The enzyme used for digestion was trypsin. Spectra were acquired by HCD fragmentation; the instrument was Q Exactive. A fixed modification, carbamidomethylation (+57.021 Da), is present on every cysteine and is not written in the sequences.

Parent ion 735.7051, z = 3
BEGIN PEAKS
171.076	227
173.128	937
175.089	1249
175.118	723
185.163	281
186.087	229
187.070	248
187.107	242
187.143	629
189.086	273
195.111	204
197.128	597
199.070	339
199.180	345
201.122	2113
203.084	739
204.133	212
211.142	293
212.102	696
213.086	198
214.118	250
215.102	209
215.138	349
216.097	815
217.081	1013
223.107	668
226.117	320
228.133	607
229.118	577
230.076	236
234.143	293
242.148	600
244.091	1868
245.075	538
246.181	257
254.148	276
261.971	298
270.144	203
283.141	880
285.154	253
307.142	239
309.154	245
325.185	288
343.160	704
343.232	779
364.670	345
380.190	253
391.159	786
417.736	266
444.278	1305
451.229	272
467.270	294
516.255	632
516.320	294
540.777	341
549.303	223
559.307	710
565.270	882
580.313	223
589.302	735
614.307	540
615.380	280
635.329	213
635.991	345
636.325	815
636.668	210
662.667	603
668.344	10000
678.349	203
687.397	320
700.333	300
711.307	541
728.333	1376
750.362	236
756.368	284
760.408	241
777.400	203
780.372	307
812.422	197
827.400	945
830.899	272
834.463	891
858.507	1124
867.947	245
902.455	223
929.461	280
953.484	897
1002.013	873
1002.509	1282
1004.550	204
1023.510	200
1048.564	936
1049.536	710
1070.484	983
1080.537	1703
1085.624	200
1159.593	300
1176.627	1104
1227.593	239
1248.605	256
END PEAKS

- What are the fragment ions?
  a2 175.09; b2 203.08; y2 246.18; y3 343.23; y7(2+) 417.74; y4 444.28; y8(2+) 467.27; y5 559.31; y17(3+) 635.99; y18(3+) 668.34; y6 687.40; y14(2+) 812.42; y7 834.46; y17(2+) 953.48; y18(2+) 1002.01; y18(2+) 13C 1002.51; y9 1048.56; y10-NH3 1159.59; y10 1176.63

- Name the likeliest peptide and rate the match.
  MAPPNAANYVQDVFKDTPVK
Probability correct: 99%